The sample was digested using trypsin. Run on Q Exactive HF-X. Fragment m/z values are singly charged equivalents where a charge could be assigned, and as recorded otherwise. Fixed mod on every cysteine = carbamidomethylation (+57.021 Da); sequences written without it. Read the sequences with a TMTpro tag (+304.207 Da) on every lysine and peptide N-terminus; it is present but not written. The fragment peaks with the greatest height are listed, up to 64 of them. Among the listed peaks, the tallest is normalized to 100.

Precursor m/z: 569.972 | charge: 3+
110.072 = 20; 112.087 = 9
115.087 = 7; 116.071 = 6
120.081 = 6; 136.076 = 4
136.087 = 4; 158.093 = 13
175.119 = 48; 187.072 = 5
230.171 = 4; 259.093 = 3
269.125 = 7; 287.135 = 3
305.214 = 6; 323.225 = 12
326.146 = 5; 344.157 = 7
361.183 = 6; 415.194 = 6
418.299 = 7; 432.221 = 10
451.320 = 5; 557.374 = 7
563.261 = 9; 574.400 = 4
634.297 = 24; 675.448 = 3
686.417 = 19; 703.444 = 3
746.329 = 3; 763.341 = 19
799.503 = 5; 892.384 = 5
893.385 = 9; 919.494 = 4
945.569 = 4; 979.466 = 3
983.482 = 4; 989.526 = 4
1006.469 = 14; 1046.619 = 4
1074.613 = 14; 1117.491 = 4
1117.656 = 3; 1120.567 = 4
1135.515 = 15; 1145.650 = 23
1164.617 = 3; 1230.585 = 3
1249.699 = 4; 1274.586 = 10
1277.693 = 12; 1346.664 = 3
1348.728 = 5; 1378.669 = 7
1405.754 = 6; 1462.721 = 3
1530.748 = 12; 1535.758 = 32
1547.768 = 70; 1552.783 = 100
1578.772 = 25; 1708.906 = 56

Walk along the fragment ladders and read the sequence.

Since the precursor at m/z 569.972 has charge 3+, its neutral mass is 1706.894 Da.

y series, reading in from the C-terminus, initial value water plus a proton (19.018):
y1 175.119: +156.101 = R
y? 361.183: +186.064 = a gap consistent with W, or A + D, or E + G
y? 432.221: +71.038 = A
y? 563.261: +131.040 = M
y? 634.297: +71.036 = A
y? 763.341: +129.044 = E
y? 892.384: +129.043 = E
The whole peptide (MH+) lies 815.52 above the last y ion, matching an open gap

b ions: N-terminus first, starting mass one proton (1.007):
b1 418.299: +417.292 = L/I with the terminal +304.21
b2 574.400: +156.101 = R
b3 703.444: +129.044 = E
b5 945.569: +242.125 = a gap consistent with E + L/I
b6 1074.613: +129.044 = E
b7 1145.650: +71.037 = A

Joining the ladders at b 703.444 and y 892.384: 113.08 = L/I

Result: LRELEEAMA[gap 186.064]R, incomplete where a mass is shown. I and L are not distinguished.

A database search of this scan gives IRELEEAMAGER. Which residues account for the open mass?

186.064 Da is GE, whose residues add up to 186.064.
Whole peptide: calculated 1706.895 Da, measured 1706.894.

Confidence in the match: 99%
Ions assigned: 175.119 -> y1; 361.183 -> y3; 432.221 -> y4; 563.261 -> y5; 634.297 -> y6; 763.341 -> y7; 892.384 -> y8; 418.299 -> b1; 574.400 -> b2; 703.444 -> b3; 945.569 -> b5; 1074.613 -> b6; 1145.650 -> b7; 158.093 -> y1-NH3; 287.135 -> y2-NH3; 344.157 -> y3-NH3; 415.194 -> y4-NH3; 1117.491 -> y10-NH3; 557.374 -> b2-NH3; 686.417 -> b3-NH3; 799.503 -> b4-NH3; 675.448 -> a3; 1046.619 -> a6; 1117.656 -> a7; 112.087 -> immonium R-NH3; 305.214 -> tag ion